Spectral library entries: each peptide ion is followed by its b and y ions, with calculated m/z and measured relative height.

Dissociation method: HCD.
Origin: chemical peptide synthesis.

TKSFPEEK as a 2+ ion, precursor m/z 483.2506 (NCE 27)
picco 736.3512: 100 y6, picco 230.1499: 27 b2, picco 502.2508: 26 y4, picco 432.7267: 14 y7^2,
picco 649.3192: 11 y5, picco 147.1128: 10 y1, picco 276.1554: 10 y2, picco 819.3883: 6 b7,
picco 690.3457: 4 b6

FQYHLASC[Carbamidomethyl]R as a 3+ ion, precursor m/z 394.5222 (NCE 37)
picco 493.2188: 100 y4, picco 606.3028: 89 y5, picco 422.1816: 28 y3, picco 175.1190: 24 y1,
picco 372.1845: 21 y6^2, picco 743.3617: 20 y6, picco 276.1343: 9 b2, picco 335.1496: 8 y2,
picco 439.1976: 2 b3, picco 576.2565: 1 b4, picco 906.4250: 1 y7

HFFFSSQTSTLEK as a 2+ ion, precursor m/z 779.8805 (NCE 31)
picco 285.1346: 100 b2, picco 1274.6263: 60 y11, picco 1127.5579: 25 y10, picco 980.4895: 20 y9,
picco 432.2030: 17 b3, picco 1421.6947: 16 y12, picco 147.1128: 11 y1, picco 276.1554: 9 y2,
picco 678.3668: 9 y6, picco 893.4575: 9 y8, picco 579.2714: 8 b4, picco 577.3192: 7 y5,
picco 389.2395: 5 y3, picco 490.2871: 5 y4, picco 491.7245: 5 b8^2, picco 982.4418: 5 b8,
picco 806.4254: 4 y7, picco 881.3940: 4 b7, picco 1170.5215: 4 b10, picco 666.3035: 3 b5,
picco 1283.6055: 3 b11, picco 1412.6481: 3 b12, picco 1069.4738: 1 b9

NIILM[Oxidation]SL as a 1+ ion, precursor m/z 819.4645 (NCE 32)
picco 341.2183: 100 b3, picco 228.1343: 96 b2, picco 366.1693: 32 y3, picco 454.3024: 24 b4,
picco 479.2534: 18 y4, picco 601.3378: 5 b5, picco 592.3375: 4 y5, picco 219.1339: 3 y2,
picco 688.3698: 3 b6